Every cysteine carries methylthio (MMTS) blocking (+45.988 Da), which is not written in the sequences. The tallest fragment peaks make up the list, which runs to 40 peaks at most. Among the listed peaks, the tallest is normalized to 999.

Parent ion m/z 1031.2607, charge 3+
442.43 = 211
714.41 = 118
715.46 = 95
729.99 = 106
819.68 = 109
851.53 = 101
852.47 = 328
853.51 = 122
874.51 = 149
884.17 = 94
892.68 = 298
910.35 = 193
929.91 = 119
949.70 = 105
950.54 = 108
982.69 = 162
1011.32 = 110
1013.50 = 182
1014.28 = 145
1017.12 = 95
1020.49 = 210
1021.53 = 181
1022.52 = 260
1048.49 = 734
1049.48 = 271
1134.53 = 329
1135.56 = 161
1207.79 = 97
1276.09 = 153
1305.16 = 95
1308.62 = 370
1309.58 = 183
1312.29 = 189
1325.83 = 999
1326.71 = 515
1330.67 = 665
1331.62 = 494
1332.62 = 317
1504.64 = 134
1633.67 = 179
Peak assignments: {"y8": 874.51, "y10 +PY": 1134.53, "y12 +PV": 1330.67, "y13 2+ +K": 729.99, "y16 2+ +PVE": 892.68, "y18 2+ +PY": 1022.52, "y24 2+": 1305.16, "b8": 852.47, "b10 +PV": 1048.49, "b12 +PY": 1308.62, "b14 +PV": 1504.64, "b15 +E": 1633.67, "b17 2+ +KP": 929.91, "b22 2+": 1207.79, "b23 2+ +H": 1276.09, "b24 2+ +V": 1325.83, "b26 3+ +PV": 949.70, "b27 3+ +V": 982.69, "y18-H2O 2+": 1013.50, "b24 3+ or y16-NH3 2+": 884.17, "y9-NH3 or a10": 1020.49, "b8 iso1": 853.51, "b10 iso1": 1049.48, "y10 iso1": 1135.56, "b12 iso1": 1309.58, "y12 iso1": 1331.62}
Shortlist:
1. RVEVPVATPVPYPVEKPVPYPVHVPVVK, 99%
Mods: none
Chemical formula: C149H235N35O36
Theoretical neutral mass: 3090.7634 Da
Share of listed intensity explained: 74%
Bonds covered: 15 of 27
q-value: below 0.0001
Organism: Bemisia tabaci
Observed mass: 3090.760 Da

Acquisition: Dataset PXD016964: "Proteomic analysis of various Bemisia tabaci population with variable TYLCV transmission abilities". This sample is of Bemisia tabaci origin. Experimental condition: material: whole adult insects; medium: cotton seedlings. For digestion, trypsin was used. Recorded on LTQ Orbitrap Velos. The fragment scans are low resolution (about ±0.5 m/z).